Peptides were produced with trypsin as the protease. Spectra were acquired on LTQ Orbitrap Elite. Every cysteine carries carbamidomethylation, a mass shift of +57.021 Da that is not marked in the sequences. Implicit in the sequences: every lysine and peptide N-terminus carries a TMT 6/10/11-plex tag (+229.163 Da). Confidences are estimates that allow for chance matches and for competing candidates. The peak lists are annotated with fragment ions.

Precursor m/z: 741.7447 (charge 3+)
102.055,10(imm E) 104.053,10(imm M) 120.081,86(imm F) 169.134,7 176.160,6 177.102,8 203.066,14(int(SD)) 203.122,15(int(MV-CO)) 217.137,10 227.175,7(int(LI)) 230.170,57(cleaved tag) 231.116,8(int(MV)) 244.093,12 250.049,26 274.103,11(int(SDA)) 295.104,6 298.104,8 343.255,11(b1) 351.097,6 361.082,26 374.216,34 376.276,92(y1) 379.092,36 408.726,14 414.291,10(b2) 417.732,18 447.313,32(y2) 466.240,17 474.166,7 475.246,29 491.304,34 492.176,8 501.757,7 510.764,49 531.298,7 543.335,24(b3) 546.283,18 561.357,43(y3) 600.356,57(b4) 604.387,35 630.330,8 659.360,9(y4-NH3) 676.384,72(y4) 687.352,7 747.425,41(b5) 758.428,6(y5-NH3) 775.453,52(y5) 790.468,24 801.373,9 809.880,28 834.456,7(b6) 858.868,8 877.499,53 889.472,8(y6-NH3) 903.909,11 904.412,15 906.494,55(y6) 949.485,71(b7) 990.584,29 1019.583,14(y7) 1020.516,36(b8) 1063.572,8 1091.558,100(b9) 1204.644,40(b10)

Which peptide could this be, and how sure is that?
1) IAEGFSDAALIMVDNAK	0.99

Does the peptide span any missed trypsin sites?
Zero.

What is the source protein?
ER membrane protein complex subunit 8 (Emc8, Q5FVL2), residues 112 to 128.

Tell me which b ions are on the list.
b1, b2, b3, b4, b5, b6, b7, b8, b9 and b10.